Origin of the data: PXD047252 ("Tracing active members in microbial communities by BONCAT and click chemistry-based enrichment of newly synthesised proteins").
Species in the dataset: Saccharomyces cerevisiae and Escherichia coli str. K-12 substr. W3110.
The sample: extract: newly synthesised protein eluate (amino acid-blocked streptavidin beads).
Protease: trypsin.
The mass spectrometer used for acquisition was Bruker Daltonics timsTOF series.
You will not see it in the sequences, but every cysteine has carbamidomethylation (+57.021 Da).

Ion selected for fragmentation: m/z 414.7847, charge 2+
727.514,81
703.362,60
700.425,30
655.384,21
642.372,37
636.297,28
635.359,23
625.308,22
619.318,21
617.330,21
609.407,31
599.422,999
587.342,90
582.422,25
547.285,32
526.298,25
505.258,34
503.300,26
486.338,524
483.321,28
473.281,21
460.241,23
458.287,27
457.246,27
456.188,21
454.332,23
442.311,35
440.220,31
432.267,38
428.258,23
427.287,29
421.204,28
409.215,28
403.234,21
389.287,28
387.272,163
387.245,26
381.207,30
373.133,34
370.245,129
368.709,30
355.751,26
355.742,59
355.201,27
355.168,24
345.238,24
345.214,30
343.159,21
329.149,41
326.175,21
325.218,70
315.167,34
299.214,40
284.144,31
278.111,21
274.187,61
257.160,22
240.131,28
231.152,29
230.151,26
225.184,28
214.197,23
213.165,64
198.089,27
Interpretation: TKLVLVR (98%)
Precursor error: -5.3 ppm
From protein: 2,3-bisphosphoglycerate-dependent phosphoglycerate mutase (gpmA, P62709)
Location: 4-10
Species: Escherichia coli
Residues the ladder does not order: V6-R7
Interpreted peaks: y2 = 274.187 | y3 = 387.272 | y4 = 486.338 | y5 = 599.422 | y6 = 727.514 | b2 = 230.151 | b4 = 442.311 | y2-NH3 = 257.160 | y3-NH3 = 370.245 | y6-NH3^2 = 355.751 | b3-H2O = 325.218